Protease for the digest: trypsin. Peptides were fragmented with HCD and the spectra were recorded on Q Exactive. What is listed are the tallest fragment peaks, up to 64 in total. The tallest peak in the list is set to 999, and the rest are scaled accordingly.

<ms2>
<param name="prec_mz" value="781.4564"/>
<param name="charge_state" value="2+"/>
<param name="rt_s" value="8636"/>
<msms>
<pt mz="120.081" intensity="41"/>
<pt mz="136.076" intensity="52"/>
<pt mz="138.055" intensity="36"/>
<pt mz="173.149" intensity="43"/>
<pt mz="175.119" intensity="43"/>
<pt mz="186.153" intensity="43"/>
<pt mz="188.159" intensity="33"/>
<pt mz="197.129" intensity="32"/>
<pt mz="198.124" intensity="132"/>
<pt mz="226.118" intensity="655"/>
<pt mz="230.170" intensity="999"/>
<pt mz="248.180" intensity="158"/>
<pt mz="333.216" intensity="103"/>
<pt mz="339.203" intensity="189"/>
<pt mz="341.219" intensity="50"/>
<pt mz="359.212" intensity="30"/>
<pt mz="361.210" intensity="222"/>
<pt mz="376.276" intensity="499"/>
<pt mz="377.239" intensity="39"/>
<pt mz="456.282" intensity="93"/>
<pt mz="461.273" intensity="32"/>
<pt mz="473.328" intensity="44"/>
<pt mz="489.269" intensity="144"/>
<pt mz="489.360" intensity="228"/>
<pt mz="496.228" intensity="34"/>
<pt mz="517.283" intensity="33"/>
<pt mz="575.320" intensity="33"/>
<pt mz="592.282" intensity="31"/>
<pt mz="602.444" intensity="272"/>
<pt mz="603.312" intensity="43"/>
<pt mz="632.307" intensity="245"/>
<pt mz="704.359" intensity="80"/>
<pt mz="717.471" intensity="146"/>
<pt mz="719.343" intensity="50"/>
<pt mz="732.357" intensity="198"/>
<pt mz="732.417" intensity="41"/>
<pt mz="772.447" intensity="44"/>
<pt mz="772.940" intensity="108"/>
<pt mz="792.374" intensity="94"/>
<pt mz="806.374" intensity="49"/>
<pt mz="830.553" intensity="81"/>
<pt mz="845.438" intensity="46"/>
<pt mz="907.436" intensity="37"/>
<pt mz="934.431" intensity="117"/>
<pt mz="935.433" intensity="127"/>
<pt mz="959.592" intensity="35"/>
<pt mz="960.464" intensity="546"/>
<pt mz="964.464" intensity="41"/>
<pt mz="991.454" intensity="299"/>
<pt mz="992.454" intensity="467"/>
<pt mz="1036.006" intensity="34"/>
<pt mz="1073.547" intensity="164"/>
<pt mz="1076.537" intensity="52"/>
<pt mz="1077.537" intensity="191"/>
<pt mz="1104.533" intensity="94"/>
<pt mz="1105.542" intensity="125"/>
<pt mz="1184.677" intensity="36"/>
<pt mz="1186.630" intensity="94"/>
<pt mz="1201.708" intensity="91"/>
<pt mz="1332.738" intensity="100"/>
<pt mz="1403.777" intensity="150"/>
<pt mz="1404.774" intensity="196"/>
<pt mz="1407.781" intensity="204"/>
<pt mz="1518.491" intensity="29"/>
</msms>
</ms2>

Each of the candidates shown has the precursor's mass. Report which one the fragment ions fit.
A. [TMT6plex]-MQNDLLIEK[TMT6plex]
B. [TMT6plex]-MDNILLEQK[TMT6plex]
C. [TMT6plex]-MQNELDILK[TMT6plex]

Option C. Count of matched b and y ions: 7 for A, 4 for B and 15 for C.

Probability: 99%
Matched peaks: {"376.276": "y1 +K[TMT6plex]", "489.360": "y2 +L", "602.444": "y3 +I", "717.471": "y4 +D", "830.553": "y5 +L", "959.592": "y6 +E", "1201.708": "y8 +QN", "361.210": "b1 +[TMT6plex]-M", "489.269": "b2 +Q", "603.312": "b3 +N", "732.357": "b4 +E", "845.438": "b5 +L", "960.464": "b6 +D", "1073.547": "b7 +I", "1186.630": "b8 +L", "1184.677": "y8-NH3", "333.216": "a1", "461.273": "a2", "575.320": "a3", "704.359": "a4", "772.447": "parent-H2O 2+", "772.940": "parent-NH3 2+", "230.170": "cleaved tag"}